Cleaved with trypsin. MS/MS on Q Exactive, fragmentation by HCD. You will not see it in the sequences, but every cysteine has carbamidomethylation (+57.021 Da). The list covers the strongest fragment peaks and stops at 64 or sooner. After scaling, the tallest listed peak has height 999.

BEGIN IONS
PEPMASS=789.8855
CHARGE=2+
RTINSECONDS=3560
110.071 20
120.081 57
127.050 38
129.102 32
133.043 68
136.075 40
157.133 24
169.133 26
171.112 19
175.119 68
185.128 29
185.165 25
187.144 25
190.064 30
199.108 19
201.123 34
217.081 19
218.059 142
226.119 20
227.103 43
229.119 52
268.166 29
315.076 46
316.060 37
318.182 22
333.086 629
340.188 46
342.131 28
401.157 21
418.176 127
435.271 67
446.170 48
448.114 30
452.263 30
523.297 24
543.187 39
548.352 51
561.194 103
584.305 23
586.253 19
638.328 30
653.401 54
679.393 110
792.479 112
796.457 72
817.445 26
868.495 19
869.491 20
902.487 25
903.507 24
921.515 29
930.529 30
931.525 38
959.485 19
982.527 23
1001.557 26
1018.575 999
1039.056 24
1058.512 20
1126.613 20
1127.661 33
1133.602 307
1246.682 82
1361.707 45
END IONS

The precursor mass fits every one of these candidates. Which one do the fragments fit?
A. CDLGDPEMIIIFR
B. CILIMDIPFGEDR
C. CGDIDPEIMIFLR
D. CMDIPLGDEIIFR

Candidate C: CGDIDPEIMIFLR. Count of matched b and y ions: 9 for A, 1 for B, 14 for C and 3 for D.

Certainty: 0.99
Peak assignments: 175.119 [y_1 +R], 435.271 [y_3 +FL], 548.352 [y_4 +I], 679.393 [y_5 +M], 792.479 [y_6 +I], 921.515 [y_7 +E], 1018.575 [y_8 +P], 1133.602 [y_9 +D], 1246.682 [y_10 +I], 1361.707 [y_11 +D], 218.059 [b_2 +CG], 333.086 [b_3 +D], 446.170 [b_4 +I], 561.194 [b_5 +D], 903.507 [y_7-H2O], 452.263 [y_7-H2O^2], 1001.557 [y_8-NH3], 315.076 [b_3-H2O], 543.187 [b_5-H2O], 133.043 [a_1], 190.064 [a_2], 418.176 [a_4], 199.108 [PE-CO internal], 201.123 [DI-CO internal], 227.103 [PE internal], 229.119 [DI internal], 340.188 [PEI internal], 342.131 [DPE internal], 120.081 [immonium F]